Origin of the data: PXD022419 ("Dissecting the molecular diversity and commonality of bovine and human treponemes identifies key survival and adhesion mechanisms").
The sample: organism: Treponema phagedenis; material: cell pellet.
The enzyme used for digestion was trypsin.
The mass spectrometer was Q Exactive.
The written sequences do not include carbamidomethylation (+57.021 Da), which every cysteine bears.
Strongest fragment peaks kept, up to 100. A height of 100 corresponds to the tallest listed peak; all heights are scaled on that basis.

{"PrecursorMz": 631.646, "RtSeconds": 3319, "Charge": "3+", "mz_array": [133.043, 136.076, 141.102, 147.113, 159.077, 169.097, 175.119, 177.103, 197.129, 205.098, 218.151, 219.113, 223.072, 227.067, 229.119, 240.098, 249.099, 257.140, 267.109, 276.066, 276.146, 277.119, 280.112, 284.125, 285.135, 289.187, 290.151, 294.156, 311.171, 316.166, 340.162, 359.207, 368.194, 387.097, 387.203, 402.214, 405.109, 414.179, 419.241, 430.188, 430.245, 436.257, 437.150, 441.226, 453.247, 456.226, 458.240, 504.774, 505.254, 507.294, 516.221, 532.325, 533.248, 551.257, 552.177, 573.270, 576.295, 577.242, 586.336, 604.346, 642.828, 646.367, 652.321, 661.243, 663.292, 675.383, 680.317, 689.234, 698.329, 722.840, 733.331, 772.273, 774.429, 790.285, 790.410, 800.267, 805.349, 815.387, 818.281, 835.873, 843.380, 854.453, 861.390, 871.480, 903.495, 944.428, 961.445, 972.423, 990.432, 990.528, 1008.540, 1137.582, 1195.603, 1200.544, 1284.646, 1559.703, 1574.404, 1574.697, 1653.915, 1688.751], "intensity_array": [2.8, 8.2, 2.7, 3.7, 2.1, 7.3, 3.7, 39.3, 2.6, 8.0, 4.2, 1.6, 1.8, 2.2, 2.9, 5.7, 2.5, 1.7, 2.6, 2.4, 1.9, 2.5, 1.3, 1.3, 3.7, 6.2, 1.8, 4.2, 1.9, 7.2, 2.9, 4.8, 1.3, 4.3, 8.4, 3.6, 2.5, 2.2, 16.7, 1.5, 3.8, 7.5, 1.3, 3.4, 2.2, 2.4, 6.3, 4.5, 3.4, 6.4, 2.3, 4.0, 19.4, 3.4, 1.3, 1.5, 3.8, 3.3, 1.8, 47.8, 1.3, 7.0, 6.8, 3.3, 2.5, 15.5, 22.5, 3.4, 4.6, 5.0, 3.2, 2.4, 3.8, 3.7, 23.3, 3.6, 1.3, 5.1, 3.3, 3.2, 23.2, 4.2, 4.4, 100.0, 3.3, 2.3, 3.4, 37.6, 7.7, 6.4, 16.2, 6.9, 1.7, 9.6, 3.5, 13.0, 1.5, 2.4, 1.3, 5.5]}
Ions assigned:
y1: 147.11
y2: 218.15
y3: 289.19
y4: 436.26
y5: 507.29
y6: 604.35
y7: 675.38
y8: 790.41
y9: 903.50
y11: 1195.60
b5: 551.26
b6: 698.33
b7: 861.39
b8: 990.43
b2-H2O: 240.10
b5-H2O: 533.25
b6-H2O: 680.32
b7-H2O: 843.38
b8-H2O: 972.42
b10-H2O: 1200.54
internal DAP: 284.13
internal AFA: 290.15
internal GVH: 294.16
internal PAF: 316.17
internal APAF: 387.20
internal GVHF: 441.23
internal PAFAA: 458.24
internal HFYE: 577.24
Imm-Y: 136.08
Best hit: EQGVHFYEIDAPAFAAK [confident]
Formula: C88H125N21O26
Theoretical neutral mass: 1891.9105 Da
Share of listed intensity explained: 43%
Source protein: Bacterial extracellular solute-binding protein, family 7 (FUT82_13075, A0A0B7GRG4)
Position in protein: 293-309
Precursor neutral mass: 1891.916 Da
Apparently also in the isolation window: GFEDCFEHPQNIPFR/3 at m/z 631.62, with y1 175.12, b2 205.10, y3 419.24, y4 532.33, y5 646.37, y6 774.43, y7 871.48, y8 1008.54, y9 1137.58, y10 1284.65, y12 1559.70, y13 1688.75